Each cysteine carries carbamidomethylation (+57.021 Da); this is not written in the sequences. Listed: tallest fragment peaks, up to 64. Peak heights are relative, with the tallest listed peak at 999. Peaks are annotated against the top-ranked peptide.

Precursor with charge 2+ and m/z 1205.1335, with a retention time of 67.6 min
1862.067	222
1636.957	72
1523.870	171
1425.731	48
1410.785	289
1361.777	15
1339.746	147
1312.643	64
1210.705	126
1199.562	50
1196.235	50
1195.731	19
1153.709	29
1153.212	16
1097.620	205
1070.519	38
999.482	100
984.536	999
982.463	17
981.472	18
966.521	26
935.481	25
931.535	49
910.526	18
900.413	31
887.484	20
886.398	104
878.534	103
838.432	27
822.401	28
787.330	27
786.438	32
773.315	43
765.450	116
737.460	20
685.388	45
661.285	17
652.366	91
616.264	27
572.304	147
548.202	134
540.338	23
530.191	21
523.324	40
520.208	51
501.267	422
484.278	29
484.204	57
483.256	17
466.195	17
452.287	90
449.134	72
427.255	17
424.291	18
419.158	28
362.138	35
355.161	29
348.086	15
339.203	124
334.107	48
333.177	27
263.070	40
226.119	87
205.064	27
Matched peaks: y3 +GEK = 333.177, y5 +PA = 501.267, y6 +A = 572.304, y7 +L = 685.388, y8 +T = 786.438, y9 +T = 887.484, y10 +P = 984.536, y11 +I = 1097.620, y12 +L = 1210.705, y13 +E = 1339.746, y14 +A = 1410.785, y15 +L = 1523.870, y16 +L = 1636.957, y18 +PQ = 1862.067, y18(2+) = 931.535, b3 +VDM(ox) = 362.138, b4 +G = 419.158, b5 +E = 548.202, b7 +PQ = 773.315, b8 +L = 886.398, b9 +L = 999.482, b10 +A = 1070.519, b11 +E = 1199.562, b12 +L = 1312.643, b13 +I = 1425.731, y5-H2O = 483.256, y10-H2O = 966.521, b4-CH4SO = 355.161, b5-CH4SO = 484.204, b5-H2O = 530.191, b8-CH4SO = 822.401, b9-CH4SO = 935.481, b9-H2O = 981.472, b9-NH3 = 982.463, a5 = 520.208, int. M(ox)G = 205.064, int. PQ = 226.119, int. DM(ox) = 263.070, int. M(ox)GE = 334.107, int. PQL = 339.203, int. LLAE = 427.255, int. DM(ox)GE = 449.134, int. PQLL = 452.287, int. PTTLA = 484.278, int. PQLLA = 523.324, int. PQLLAE = 652.366
Potential peptides: {"VDM(ox)GEPQLLAELIPTTLAPAGEK": "99%"}
Monoisotopic mass: 2408.2509 Da; Share of listed intensity explained: 89%; Order not fixed by the main ion series: V1-M3, P6-Q7, P19-A20, G21-K23

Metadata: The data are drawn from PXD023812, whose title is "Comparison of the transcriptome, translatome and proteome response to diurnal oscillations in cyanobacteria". Sample origin: Synechocystis sp. PCC 6803 substr. GT-I. Sample conditions: strain: PCC 6803 substrain GT-I; material: cells; medium: BG-11; setting: turbidostat photobioreactor, artificial day-night light regime, 7% CO2. The peptides come from proteins digested with trypsin. Acquisition: HCD on Q Exactive HF.